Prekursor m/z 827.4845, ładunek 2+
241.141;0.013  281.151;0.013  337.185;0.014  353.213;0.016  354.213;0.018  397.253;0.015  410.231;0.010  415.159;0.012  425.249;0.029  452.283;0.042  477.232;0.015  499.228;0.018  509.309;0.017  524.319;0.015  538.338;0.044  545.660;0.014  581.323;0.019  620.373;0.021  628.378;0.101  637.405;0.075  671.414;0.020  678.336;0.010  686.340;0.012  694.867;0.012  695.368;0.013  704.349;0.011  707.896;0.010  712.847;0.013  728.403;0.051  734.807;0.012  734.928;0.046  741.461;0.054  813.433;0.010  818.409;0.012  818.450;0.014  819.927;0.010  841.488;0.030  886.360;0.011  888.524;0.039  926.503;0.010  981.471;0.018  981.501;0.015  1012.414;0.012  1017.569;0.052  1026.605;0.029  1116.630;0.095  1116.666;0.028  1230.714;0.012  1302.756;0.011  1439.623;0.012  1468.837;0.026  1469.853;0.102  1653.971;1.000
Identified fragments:
y6 628.378
y7 +L 741.461
y8 +F 888.524
y9 +E 1017.569
y10 +V 1116.630
y14 1468.837
y14²⁺ 734.928
b4 354.213
b5 +A 425.249
b6 +I 538.338
b7 +V 637.405
b10 +EFL 1026.605
b4-NH3 337.185
b7-NH3 620.373
a5 397.253
precursor 1653.971
internal PAAIV 452.283
Sequence: GKPAAIVEFLPGLSVR [0.99]
Formula: C77H128N20O20; Calculated mass: 1652.9614 Da; Error: -4.2 ppm; Protein: Homoserine kinase (thrB, B8H4W6); Protein's organism: Caulobacter vibrioides; Measured neutral mass: 1652.954 Da; Residues whose order the peaks leave open: G1-K2, P3-A4, P11-R16

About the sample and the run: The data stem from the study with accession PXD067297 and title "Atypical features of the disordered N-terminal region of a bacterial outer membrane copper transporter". The origin of the sample is Caulobacter vibrioides NA1000. The sample: strain: NA1000; medium: PYE. Enzyme used for proteolysis: trypsin. The peptides were measured on timsTOF Pro.